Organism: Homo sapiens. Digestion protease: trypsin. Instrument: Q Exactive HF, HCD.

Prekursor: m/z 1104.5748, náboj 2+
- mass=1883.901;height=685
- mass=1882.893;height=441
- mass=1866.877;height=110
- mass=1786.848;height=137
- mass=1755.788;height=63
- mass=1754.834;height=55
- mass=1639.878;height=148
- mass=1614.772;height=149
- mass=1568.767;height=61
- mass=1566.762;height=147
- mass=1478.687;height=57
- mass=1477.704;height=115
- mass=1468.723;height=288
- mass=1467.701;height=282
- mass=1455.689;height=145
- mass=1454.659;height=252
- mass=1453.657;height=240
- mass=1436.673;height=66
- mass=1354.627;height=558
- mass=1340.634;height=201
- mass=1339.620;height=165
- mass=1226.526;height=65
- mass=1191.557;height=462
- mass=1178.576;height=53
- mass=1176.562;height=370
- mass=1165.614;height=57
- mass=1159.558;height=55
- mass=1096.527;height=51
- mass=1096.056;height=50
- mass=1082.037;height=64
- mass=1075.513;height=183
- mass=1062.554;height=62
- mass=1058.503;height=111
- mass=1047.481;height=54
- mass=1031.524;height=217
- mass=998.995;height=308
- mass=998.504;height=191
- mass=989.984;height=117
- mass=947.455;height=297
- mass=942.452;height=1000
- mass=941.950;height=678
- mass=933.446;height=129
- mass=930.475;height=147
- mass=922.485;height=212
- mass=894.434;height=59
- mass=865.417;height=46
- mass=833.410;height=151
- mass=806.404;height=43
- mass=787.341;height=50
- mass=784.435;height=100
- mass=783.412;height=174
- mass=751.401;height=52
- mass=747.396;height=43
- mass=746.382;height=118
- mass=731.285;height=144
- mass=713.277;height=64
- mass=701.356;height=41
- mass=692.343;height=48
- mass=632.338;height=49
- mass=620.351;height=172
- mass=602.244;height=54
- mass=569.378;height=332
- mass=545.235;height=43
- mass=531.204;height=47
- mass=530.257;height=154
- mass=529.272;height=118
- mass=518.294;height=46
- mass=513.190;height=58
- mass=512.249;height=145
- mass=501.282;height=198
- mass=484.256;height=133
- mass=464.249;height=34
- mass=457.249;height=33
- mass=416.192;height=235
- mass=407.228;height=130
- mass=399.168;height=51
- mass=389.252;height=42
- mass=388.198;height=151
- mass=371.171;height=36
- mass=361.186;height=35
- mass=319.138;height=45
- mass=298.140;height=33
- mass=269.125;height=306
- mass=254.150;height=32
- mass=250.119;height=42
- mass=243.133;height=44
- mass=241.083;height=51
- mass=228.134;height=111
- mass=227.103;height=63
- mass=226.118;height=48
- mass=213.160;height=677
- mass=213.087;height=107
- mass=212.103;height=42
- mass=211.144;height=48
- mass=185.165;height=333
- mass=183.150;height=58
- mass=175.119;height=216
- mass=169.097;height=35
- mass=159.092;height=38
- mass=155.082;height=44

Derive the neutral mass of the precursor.
The calculation (m/z − 1.00728) × 2 returns 2207.135 Da.

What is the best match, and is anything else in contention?
IVLPGNFLYC(cam)TFYGRPYK 0.99

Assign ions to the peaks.
  185.165 a_2
  213.160 b_2
  269.125 int. PGN
  319.138 int. GNF
  407.228 y_3
  416.192 int. PGNF
  620.351 y_5
  692.343 int. PGNFLY
  783.412 y_6
  930.475 y_7
  933.446 y_15-17^2
  941.950 y_15^2
  942.452 y_15^2 iso1
  989.984 y_16-17^2
  998.504 y_16^2
  1031.524 y_8
  1096.056 parent-17^2
  1191.557 y_9
  1354.627 y_10
  1467.701 y_11
  1614.772 y_12
  1882.893 y_15
  1883.901 y_15 iso1

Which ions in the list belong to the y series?
y3, y5, y6, y7, y8, y9, y10, y11, y12, y15 and y16.